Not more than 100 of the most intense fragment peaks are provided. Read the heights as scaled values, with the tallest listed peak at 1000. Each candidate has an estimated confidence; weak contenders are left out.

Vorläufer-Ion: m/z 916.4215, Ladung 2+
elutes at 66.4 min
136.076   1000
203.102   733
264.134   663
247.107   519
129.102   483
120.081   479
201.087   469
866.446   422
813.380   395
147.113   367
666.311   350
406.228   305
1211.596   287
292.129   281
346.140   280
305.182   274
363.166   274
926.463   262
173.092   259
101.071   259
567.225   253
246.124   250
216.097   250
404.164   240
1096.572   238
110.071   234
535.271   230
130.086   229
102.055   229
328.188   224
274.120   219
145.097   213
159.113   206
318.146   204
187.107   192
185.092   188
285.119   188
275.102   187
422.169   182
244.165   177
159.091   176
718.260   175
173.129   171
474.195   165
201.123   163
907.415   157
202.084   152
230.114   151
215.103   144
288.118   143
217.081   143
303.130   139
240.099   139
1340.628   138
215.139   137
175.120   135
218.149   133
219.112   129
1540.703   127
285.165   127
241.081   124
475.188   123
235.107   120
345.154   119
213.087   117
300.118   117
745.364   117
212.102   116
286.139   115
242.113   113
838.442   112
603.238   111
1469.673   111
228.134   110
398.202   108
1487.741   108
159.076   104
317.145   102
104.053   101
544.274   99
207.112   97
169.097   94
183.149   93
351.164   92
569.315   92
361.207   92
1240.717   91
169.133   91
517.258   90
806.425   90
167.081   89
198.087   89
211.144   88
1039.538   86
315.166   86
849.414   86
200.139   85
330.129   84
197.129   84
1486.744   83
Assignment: QYAEEN(deam)GLLFMETSAK
Estimated confidence: near certain
Modifications: deamidation on N6
Calculated monoisotopic mass: 1830.8346 Da
Explained intensity: 52%
Backbone bonds with an ion: 14 of 15
Measured neutral mass: 1830.828 Da
Order not shown by the fragments: Q1-Y2
Assigned peaks:
136.076: Y immonium
264.134: a(2)
129.102: y(1)-H2O
120.081: F immonium
201.087: int. AE
813.380: y(7)
147.113: y(1)
666.311: y(6)
406.228: y(4)
1211.596: y(11)
292.129: b(2)
346.140: b(3)-NH3
305.182: y(3)
363.166: b(3)
926.463: y(8)
173.092: int. AE-CO
101.071: a(1)
1096.572: y(10)
535.271: y(5)
130.086: y(1)-NH3
102.055: E immonium
274.120: b(2)-H2O
275.102: b(2)-NH3
718.260: b(6)-H2O
474.195: b(4)-H2O
201.123: y(2)-NH3
907.415: precursor-H2O^2+
1340.628: y(12)
218.149: y(2)
235.107: int. YA
345.154: b(3)-H2O
286.139: int. N(deam)GL
603.238: b(5)-H2O
1469.673: y(13)
159.076: int. SA
104.053: M immonium
207.112: int. YA-CO
517.258: y(5)-H2O
1039.538: y(9)
200.139: y(2)-H2O
330.129: int. AEE

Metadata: Sample species: Drosophila melanogaster. Digestion was done with trypsin. Instrument = Q Exactive; fragmentation = HCD.